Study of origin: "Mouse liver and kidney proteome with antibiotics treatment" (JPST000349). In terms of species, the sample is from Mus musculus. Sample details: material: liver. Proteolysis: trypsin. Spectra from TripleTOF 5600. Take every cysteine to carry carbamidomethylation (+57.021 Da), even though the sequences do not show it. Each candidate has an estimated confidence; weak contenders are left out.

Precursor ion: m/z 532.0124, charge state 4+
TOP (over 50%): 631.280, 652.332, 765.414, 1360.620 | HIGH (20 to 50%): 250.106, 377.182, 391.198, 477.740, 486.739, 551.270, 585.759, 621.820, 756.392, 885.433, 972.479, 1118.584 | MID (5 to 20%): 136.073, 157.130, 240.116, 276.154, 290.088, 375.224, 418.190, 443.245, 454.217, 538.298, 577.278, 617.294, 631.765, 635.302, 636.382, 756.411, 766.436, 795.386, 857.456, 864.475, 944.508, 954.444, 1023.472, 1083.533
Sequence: KLRGEDGESECVINYVEK (prob. 0.99)
Mods: only the fixed ones
Precursor error: +2.2 ppm
Intensity explained: 69%
Bond coverage: 9 of 17
Protein: Cytosolic 10-formyltetrahydrofolate dehydrogenase (Aldh1l1, Q8R0Y6)
Protein's organism: Mus musculus
Neutral mass: 2124.020 Da
Order not fixed by the main ion series: K1-G7, N14-Y15, E17-K18
What each peak is: 276.15 y2 | 375.22 y3 | 652.33 y5 | 765.41 y6 | 864.48 y7 | 577.28 y9 2+ | 756.39 b7 | 885.43 b8 | 972.48 b9 | 486.74 b9 2+ | 551.27 b10 2+ | 631.28 b11 2+ | 1360.62 b12 | 454.22 b12 3+ | 617.29 b16 3+ | 635.30 y5-NH3 | 477.74 b9-H2O 2+ | 377.18 int. NYV | 391.20 int. INY | 136.07 Y immonium